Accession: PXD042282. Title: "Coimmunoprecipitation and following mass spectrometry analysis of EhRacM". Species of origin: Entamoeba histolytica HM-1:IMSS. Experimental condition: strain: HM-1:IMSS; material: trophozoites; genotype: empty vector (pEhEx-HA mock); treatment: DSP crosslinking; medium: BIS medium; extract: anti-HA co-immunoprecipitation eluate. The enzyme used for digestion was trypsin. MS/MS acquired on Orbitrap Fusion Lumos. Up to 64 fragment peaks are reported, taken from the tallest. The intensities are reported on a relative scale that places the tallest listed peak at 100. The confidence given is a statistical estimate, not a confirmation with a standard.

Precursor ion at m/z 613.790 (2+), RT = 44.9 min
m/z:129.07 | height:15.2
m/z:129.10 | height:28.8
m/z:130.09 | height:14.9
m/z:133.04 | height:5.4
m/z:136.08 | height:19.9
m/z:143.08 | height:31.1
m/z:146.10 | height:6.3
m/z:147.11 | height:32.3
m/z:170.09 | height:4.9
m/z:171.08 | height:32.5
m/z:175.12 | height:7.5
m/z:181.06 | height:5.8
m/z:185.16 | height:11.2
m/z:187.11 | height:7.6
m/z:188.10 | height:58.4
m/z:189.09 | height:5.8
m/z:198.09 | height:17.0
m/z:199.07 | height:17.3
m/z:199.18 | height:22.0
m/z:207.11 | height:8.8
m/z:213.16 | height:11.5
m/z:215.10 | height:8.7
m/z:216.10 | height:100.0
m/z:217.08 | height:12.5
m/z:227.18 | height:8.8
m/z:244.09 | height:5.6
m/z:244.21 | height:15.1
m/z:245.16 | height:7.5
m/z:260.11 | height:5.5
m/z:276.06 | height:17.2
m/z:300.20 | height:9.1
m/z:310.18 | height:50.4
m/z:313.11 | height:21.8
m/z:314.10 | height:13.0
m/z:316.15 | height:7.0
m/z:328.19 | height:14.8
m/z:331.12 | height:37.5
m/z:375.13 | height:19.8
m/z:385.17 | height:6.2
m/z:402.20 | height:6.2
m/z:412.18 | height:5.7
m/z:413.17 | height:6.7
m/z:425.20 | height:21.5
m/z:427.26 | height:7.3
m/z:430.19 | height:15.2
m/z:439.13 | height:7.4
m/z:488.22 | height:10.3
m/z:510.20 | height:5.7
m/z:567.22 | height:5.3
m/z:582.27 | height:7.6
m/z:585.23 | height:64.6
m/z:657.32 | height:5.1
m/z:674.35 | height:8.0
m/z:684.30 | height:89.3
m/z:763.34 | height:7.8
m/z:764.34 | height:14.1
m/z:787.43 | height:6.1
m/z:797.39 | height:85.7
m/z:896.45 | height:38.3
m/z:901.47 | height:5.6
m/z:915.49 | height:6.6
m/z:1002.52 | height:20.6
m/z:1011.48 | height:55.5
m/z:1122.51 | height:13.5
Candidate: NTDVIVC(+57.02)DYK, secure
Mods: carbamidomethylation on C7 | Elemental formula: C52H83N13O19S | Calculated monoisotopic mass: 1225.5649 Da | Protein: Chaperonin 1 60 kDa (EHI_178570, A0A8U0WP12) | Position in protein: 223-232 | Organism: Entamoeba histolytica | Order not fixed by the main ion series: N1-T2
Fragment matches: b2 at 216.10 | y5 at 684.30 | y6 at 797.39 | y4 at 585.23 | a2 at 188.10 | y8 at 1011.48 | y2 at 310.18 | y7 at 896.45 | b3 at 331.12 | y1 at 147.11 | y1-H2O at 129.10 | b3-H2O at 313.11 | y3 at 425.20 | imm(Y) at 136.08 | internal VC(+57.02)D at 375.13 | b2-NH3 at 199.07 | internal C(+57.02)D at 276.06 | b2-H2O at 198.09 | b4 at 430.19 | y1-NH3 at 130.09 | internal DVI at 328.19 | b3-NH3 at 314.10 | internal TD at 217.08 | internal VI at 213.16 | internal VI-CO at 185.16 | internal IVC(+57.02)D at 488.22 | internal DV at 215.10 | internal DV-CO at 187.11 | internal C(+57.02)DY at 439.13 | internal DVIV at 427.26 | internal TDV at 316.15 | b4-NH3 at 413.17 | a4 at 402.20 | internal TD-CO at 189.09 | b4-H2O at 412.18 | internal VC(+57.02) at 260.11 | imm(C(cam)) at 133.04 | y4-H2O at 567.22